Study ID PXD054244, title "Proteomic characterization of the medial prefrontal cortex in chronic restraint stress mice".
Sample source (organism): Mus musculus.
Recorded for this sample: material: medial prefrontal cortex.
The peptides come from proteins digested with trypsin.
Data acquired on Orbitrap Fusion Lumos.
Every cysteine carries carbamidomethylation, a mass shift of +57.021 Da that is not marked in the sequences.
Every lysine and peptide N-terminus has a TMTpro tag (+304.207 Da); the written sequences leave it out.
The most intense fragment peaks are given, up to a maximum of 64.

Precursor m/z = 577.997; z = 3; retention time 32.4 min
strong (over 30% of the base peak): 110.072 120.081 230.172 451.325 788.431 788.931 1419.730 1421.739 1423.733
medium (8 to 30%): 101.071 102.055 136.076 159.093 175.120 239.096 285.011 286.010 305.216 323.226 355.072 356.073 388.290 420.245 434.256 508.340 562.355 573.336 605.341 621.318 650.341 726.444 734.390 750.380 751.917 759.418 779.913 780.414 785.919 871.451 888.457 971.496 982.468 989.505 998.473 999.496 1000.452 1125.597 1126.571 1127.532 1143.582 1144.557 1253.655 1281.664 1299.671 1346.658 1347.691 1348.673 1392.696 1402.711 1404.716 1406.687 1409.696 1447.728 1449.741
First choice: ERWETFQK, probability 90%
Mods: only the fixed ones
Elemental formula: C67[13C]14H124N16[15N]4O21
Calculated mass: 1730.9601 Da
Intensity explained: 22%
Cleavages seen: 3 of 7
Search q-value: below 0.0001
Protein: Centromere protein V (Cenpv, Q9CXS4)
Precursor neutral mass: 1730.969 Da
Order not shown by the fragments: R2-T5, F6-Q7
Fragment matches:
101.071  imm(Q)
102.055  imm(E)
120.081  imm(F)
159.093  imm(W)
305.216  intact tag
434.256  b1
451.325  y1
562.355  a2
573.336  b2-NH3
726.444  y3
759.418  b3-NH3
888.457  b4-NH3
989.505  b5-NH3
1125.597  y6-NH3
1253.655  a7
1281.664  b7